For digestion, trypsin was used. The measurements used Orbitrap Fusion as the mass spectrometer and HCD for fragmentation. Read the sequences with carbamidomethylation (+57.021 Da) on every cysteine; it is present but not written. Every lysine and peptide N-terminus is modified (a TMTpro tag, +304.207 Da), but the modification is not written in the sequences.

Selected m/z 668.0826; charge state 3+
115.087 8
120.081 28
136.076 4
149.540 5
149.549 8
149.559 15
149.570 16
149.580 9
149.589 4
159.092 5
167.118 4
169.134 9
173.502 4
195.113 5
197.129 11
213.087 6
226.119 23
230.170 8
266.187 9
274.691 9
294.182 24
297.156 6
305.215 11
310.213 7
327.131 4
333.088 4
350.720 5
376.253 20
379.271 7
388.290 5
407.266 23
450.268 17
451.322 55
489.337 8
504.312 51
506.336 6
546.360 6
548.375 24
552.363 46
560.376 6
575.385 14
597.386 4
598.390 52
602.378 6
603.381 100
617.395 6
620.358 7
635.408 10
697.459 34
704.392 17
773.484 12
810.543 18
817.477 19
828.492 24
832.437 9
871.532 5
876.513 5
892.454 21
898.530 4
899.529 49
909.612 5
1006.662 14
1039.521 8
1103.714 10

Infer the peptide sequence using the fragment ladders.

Precursor m/z = 668.0826, charge = 3+, neutral mass = 2001.226 Da.

For the y series, read from the C-terminus and start from water plus a proton (19.018):
y1 451.322: +432.304 = K(+304.21)
y2 598.390: +147.068 = F
y3 697.459: +99.069 = V
y4 810.543: +113.084 = L/I
y5 909.612: +99.069 = V
y6 1006.662: +97.050 = P
y7 1103.714: +97.052 = P
Last y ion to MH+: 898.52 = a stretch that the mass alone does not identify

The b series goes from the N-terminus, and its starting value is a proton (1.007):
b1 376.253: +375.246 = A with the terminal +304.21
b2 504.312: +128.059 = Q
b3 603.381: +99.069 = V
b5 828.492: +225.111 = a gap that may be P + Q (this step gives no order)
b6 899.529: +71.037 = A

These steps get as far as AQV{225.111}APPVLVFK, leaving the gaps open. Read L as L or I.

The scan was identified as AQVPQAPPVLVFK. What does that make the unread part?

225.111 = PQ (calculated 225.111)
Its calculated mass is 2001.227 Da, and the precursor gives 2001.226.

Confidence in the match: very high
Marked peaks: 603.381 is b3, 451.322 is y1, 598.390 is y2, 504.312 is b2, 899.529 is b6, 552.363 is y7^2+, 697.459 is y3, 120.081 is imm F, 828.492 is b5, 294.182 is int(PPV), 407.266 is int(PPVL), 226.119 is int(PQ), 376.253 is b1, 810.543 is y4, 575.385 is a3, 1006.662 is y6, 305.215 is intact tag, 197.129 is int(VP), 1103.714 is y7, 169.134 is int(VP-28), 310.213 is int(PVL), 297.156 is int(PQA), 506.336 is int(PPVLV), 195.113 is int(PP), 909.612 is y5, 871.532 is a6, 167.118 is int(PP-28)